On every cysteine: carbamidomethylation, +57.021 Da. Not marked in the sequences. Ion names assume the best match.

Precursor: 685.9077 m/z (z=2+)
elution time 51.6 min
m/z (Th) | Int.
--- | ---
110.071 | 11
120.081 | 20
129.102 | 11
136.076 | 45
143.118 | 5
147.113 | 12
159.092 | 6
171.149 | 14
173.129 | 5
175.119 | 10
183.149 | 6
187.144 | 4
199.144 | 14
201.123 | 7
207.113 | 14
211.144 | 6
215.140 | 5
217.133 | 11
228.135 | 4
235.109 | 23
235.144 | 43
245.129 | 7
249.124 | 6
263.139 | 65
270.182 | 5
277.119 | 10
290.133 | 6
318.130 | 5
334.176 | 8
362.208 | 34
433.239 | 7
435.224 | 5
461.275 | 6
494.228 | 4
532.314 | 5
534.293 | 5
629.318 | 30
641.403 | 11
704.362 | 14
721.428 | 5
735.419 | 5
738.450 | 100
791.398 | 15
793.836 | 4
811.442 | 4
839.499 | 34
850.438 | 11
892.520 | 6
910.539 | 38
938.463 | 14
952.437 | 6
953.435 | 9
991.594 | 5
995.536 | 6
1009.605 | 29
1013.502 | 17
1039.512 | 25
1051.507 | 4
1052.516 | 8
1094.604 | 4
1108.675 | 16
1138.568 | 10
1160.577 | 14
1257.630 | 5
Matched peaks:
y1+ 147.113
y6+ 641.403
y7+ 738.450
y8+ 839.499
y9+ 910.539
y10+ 1009.605
y11+ 1108.675
b2+ 263.139
b3+ 362.208
b4+ 461.275
b5+ 532.314
y1-H2O+ 129.102
y7-NH3+ 721.428
y9-H2O+ 892.520
y10-H2O+ 991.594
b2-H2O+ 245.129
a2+ 235.144
internal VV-CO 171.149
internal VV 199.144
internal LN 228.135
internal VVA 270.182
immonium Y 136.076
Proposed peptide: YVVVATPPGLNLK, very high, 99%
Calculated mass: 1369.7969 Da | Explained intensity: 56% | Order not shown by the fragments: Y1-V2, P8-L12
Likely co-fragmented peptide: YAVTFSPLMDTK, 2+, precursor 686.85. Ions: b2+ 235.109, b3+ 334.176, b4+ 435.224, y4+ 494.228, y6+ 704.362, y7+ 791.398, y8+ 938.463, y9+ 1039.512

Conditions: The sample is from Scophthalmus maximus. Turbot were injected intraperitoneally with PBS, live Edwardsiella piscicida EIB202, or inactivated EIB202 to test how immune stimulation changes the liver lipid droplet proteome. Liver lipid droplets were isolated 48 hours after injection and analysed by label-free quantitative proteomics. Sample conditions: material: liver lipid droplets; time: 48 hours post-injection; treatment: PBS injection (control). The digestion used trypsin. Data were collected with HCD fragmentation on Q Exactive HF.